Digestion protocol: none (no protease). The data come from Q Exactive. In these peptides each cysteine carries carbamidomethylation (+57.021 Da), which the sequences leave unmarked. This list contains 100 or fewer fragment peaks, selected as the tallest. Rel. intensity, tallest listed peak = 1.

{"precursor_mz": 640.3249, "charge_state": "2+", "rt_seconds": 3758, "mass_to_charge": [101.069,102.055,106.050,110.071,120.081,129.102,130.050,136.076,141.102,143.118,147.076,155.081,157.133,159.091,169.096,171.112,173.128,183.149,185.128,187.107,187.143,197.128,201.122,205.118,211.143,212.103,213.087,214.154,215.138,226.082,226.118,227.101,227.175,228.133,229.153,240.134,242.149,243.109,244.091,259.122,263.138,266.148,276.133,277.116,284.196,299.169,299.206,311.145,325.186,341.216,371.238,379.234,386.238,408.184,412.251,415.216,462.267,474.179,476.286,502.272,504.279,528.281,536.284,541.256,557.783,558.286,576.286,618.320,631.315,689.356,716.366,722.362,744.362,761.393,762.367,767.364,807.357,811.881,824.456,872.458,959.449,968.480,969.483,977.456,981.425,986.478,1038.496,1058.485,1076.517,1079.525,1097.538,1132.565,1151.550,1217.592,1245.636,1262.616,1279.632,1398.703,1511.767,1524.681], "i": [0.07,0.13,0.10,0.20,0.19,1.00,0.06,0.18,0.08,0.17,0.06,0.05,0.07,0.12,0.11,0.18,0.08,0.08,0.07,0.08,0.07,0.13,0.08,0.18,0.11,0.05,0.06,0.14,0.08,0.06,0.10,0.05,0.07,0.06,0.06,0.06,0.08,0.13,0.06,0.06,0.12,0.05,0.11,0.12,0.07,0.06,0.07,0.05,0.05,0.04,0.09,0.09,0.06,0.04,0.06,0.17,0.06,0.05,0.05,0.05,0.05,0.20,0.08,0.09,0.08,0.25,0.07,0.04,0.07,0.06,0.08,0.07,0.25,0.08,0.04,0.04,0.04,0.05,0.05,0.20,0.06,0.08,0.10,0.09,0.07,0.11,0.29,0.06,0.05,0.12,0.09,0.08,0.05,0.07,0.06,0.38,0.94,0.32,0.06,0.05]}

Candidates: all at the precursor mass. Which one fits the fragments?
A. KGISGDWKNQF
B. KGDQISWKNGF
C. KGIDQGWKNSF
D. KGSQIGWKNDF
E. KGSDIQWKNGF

A
b and y ions that find a matching peak: 12 for A, 3 for B, 5 for C, 3 for D and 3 for E.

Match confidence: 99%
Identified fragments: imm(F) = 120.081 | imm(W) = 159.091 | b2-NH3 = 169.096 | y2-H2O = 276.133 | y2-NH3 = 277.116 | b3 = 299.206 | b4 = 386.238 | y3 = 408.184 | y4 = 536.284 | b6-NH3 = 541.256 | b10++ = 557.783 | b6 = 558.286 | y10++ = 576.286 | p-H2O++ = 631.315 | a7 = 716.366 | y5 = 722.362 | b7 = 744.362 | b8 = 872.458 | b9-H2O = 968.480 | b9-NH3 = 969.483 | y8 = 981.425 | y9-H2O = 1076.517 | b10-NH3 = 1097.538 | y10 = 1151.550 | p = 1279.632